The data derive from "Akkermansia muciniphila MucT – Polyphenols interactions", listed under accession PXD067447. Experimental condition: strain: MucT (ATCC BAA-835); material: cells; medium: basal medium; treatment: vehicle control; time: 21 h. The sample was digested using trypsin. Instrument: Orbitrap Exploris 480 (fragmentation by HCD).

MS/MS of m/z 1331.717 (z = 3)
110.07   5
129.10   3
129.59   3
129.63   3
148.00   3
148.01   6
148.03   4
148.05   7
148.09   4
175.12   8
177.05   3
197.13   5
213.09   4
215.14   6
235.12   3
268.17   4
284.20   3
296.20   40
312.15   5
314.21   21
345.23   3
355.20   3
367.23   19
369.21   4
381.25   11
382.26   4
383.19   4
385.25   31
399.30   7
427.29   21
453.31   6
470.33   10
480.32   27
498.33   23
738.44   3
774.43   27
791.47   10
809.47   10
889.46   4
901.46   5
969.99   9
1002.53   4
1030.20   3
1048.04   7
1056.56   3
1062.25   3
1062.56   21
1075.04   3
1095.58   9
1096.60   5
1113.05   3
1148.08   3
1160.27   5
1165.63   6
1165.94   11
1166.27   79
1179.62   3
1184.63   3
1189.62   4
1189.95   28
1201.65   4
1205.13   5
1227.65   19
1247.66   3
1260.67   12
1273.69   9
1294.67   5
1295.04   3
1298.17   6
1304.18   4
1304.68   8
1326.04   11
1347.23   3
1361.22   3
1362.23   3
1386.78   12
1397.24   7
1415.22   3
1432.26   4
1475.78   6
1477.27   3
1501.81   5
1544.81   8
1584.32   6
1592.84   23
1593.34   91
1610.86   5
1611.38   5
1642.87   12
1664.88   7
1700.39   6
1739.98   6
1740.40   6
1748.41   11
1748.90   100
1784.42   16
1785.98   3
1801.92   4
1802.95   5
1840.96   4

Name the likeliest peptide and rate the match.
LTVLAPDVPHSAVVSVLAEGVHHYDLGTLLDQMGIAVR
Estimated probability: 0.99
Runners-up: -

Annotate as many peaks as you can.
296.20 -> b3-H2O, 385.25 -> internal TVLA, 480.32 -> b5-H2O, 774.43 -> y7, 498.33 -> b5, 1592.84 -> y30 2+, 314.21 -> b3, 427.29 -> b4, 1386.78 -> y13, 1326.04 -> precursor-NH3 3+, 381.25 -> internal VLAP, 1748.41 -> y33 2+, 791.47 -> b8-H2O, 470.33 -> a5, 809.47 -> b8, 1273.69 -> y12, 969.99 -> y17 2+, 175.12 -> y1, 1304.68 -> b25 2+ isotope, 399.30 -> a4, 1048.04 -> y19 2+, 1664.88 -> y15, 215.14 -> b2, 1475.78 -> y28 2+, 1584.32 -> y30-NH3 2+, 901.46 -> y16 2+, 312.15 -> internal PDV, 110.07 -> Imm-H, 197.13 -> b2-H2O, 1096.60 -> b22 2+, 1501.81 -> y14, 383.19 -> internal APDV, 1304.18 -> b25 2+, 1002.53 -> y9, 1801.92 -> y16, 889.46 -> y8, 1201.65 -> b12, 1432.26 -> y27 2+, 1347.23 -> y25 2+, 1148.08 -> y21 2+, 345.23 -> y3, 284.20 -> internal VLA

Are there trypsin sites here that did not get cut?
It has none.